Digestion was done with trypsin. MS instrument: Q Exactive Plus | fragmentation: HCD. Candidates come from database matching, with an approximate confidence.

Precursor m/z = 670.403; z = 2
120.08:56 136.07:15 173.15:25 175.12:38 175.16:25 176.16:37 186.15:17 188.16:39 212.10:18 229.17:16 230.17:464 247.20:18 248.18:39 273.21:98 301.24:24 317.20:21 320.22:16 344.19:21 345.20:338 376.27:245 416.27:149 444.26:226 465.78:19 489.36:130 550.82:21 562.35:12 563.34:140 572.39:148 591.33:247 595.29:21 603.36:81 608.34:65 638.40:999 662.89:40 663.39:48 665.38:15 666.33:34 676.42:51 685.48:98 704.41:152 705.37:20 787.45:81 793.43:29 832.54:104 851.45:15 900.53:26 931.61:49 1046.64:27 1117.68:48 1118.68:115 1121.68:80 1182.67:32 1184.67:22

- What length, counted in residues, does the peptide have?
  A total of 7 residues.

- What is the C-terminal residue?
  K = lysine.

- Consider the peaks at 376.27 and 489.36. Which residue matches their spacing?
  Peak-to-peak difference 113.09; matches leucine or isoleucine (L/I), residue mass 113.08.

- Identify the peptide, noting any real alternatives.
  (+229.16)-DVFLM(+15.99)LK(+229.16)
Est. probability: 0.99

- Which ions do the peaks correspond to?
  120.08 -> F immonium | 230.17 -> intact tag | 317.20 -> a1 | 345.20 -> b1 | 376.27 -> y1 | 416.27 -> a2 | 444.26 -> b2 | 489.36 -> y2 | 563.34 -> a3 | 572.39 -> y3-CH4SO | 591.33 -> b3 | 638.40 -> parent-CH4SO++ | 676.42 -> a4 | 685.48 -> y4-CH4SO | 704.41 -> b4 | 787.45 -> b5-CH4SO | 832.54 -> y5-CH4SO | 851.45 -> b5 | 900.53 -> b6-CH4SO | 931.61 -> y6-CH4SO

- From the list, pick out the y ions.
  y1 and y2.